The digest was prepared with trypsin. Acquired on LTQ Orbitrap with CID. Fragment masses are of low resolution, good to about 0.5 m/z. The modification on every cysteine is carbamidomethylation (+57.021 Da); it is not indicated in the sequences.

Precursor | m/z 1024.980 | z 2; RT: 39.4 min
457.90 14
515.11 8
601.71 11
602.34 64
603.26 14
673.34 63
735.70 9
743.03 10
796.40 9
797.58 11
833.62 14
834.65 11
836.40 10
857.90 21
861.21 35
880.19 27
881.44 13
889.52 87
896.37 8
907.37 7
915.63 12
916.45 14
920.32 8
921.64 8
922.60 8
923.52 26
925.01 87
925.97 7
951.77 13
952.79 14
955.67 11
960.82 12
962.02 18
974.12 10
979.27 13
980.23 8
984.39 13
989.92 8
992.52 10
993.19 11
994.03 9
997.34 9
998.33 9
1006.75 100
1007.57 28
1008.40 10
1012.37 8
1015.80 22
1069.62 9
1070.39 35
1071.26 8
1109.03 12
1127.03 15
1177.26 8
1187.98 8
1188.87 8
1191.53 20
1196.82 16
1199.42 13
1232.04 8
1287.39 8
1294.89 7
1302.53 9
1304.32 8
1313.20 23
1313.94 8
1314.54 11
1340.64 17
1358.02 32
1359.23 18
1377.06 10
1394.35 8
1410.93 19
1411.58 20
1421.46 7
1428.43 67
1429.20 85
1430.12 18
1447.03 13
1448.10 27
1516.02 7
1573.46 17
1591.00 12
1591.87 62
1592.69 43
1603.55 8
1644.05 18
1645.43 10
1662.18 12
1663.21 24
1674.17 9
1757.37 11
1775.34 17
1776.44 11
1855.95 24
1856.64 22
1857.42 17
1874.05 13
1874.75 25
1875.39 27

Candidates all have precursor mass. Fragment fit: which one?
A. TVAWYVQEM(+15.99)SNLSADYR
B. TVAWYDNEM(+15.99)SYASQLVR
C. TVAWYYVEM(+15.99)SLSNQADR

Answer: B
Count of matched b and y ions: 9 for A, 19 for B and 12 for C.

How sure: 99%
Peak annotations:
y4: 515.11
y5: 602.34
y6: 673.34
y7: 836.40
y8: 923.52
y9: 1070.39
y10: 1199.42
y12: 1428.43
y13: 1591.87
y13++: 796.40
y14++: 889.52
y15++: 925.01
b8: 979.27
b16: 1874.75
y12-NH3: 1411.58
precursor-H2O++: 1015.80
b8 M+1: 980.23
y9 M+1: 1071.26
y13 M+1: 1592.69